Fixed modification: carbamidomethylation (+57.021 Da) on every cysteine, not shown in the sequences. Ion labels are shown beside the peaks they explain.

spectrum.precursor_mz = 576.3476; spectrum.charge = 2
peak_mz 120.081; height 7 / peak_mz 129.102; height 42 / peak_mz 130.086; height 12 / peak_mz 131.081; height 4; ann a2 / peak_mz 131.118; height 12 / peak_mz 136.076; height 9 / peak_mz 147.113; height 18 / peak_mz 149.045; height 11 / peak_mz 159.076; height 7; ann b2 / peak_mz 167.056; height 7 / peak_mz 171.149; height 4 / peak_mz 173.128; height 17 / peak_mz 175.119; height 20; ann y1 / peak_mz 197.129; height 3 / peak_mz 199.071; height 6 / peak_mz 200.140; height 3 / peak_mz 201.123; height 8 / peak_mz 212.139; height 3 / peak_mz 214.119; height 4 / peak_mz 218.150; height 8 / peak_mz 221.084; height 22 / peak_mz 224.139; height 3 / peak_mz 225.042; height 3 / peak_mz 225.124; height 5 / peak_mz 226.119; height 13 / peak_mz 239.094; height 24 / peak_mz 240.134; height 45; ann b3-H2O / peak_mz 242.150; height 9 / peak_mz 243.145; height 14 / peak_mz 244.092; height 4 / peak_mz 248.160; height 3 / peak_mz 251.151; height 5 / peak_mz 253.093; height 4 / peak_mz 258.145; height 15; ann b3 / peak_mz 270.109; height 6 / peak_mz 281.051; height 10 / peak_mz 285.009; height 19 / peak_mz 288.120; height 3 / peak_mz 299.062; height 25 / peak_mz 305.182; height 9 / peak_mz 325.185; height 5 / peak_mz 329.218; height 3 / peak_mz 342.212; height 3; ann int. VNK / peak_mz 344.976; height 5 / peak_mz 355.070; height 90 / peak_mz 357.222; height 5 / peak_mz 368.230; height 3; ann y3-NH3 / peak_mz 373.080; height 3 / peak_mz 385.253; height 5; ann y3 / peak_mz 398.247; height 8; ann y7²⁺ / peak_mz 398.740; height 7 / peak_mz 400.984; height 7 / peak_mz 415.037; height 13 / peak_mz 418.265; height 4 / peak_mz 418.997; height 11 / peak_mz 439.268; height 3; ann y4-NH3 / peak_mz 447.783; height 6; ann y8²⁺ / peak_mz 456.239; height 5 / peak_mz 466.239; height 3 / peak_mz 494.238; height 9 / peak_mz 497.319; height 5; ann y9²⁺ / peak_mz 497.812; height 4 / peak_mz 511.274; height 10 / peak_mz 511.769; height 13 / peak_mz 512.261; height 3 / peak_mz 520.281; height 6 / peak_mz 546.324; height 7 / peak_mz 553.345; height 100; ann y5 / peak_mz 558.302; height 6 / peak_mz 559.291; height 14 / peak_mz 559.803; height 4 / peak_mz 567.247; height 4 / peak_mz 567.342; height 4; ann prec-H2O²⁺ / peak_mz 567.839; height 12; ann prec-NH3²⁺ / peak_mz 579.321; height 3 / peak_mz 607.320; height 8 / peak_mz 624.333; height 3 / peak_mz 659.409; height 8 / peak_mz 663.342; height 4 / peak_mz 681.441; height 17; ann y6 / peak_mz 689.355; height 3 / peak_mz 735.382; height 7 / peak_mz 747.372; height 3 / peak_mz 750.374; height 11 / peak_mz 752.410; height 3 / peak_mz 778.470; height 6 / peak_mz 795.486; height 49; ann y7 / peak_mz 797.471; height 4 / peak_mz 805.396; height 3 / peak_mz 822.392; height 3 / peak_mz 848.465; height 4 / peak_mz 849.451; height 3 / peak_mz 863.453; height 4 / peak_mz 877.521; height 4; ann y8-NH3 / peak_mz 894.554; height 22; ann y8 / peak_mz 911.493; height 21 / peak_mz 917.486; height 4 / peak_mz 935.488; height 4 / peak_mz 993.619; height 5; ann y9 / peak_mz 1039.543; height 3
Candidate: GTVVNKPAPLR
Conf.: very strong, 99%
Mods: none
Elemental formula: C51H90N16O14
Theoretical neutral mass: 1150.6822 Da
Precursor mass error: -1.4 ppm
Bond coverage: 7 of 10
Precursor neutral mass: 1150.681 Da
Termini: one end was not made by the enzyme

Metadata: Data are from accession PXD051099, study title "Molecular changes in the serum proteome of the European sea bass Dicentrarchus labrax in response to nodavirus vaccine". In terms of species, the sample is from Dicentrarchus labrax. Proteins were cut into peptides with trypsin. These spectra were measured on Orbitrap Exploris 480.